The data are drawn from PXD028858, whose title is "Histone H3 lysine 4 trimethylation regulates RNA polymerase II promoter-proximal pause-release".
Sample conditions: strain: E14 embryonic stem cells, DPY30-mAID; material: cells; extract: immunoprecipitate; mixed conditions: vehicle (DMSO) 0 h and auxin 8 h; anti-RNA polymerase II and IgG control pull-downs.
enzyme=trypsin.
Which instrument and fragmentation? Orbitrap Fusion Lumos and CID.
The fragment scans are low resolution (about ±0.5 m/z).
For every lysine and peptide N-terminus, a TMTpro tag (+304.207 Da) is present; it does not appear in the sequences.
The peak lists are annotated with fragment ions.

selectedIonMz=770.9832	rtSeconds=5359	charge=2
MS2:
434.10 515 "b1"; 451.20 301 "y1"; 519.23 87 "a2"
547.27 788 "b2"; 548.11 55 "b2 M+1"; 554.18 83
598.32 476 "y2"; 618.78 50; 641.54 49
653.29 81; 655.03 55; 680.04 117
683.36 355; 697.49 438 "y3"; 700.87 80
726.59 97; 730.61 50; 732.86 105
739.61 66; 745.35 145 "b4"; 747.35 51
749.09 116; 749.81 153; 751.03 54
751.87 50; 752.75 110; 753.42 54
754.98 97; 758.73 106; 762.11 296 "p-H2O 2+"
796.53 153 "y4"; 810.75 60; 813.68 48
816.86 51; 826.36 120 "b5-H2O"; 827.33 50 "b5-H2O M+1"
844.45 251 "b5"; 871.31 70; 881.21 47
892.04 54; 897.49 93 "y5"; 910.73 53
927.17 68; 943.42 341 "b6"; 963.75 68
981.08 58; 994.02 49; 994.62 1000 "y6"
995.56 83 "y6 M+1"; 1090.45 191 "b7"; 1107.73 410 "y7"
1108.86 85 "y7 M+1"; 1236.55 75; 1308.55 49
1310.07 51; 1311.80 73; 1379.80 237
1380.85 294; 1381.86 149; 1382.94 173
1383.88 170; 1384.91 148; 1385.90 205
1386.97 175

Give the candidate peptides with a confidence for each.
ELPTVVFK [0.99]

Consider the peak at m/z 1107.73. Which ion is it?
For m/z 1107.73, the assignment is y7: the last 7 residues (LPTVVFK), charge 1+.

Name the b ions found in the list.
b1, b2, b4, b5, b6 and b7.

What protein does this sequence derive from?
Guanine nucleotide-binding protein-like 3 (Gnl3, Q8CI11), residues 196 to 203.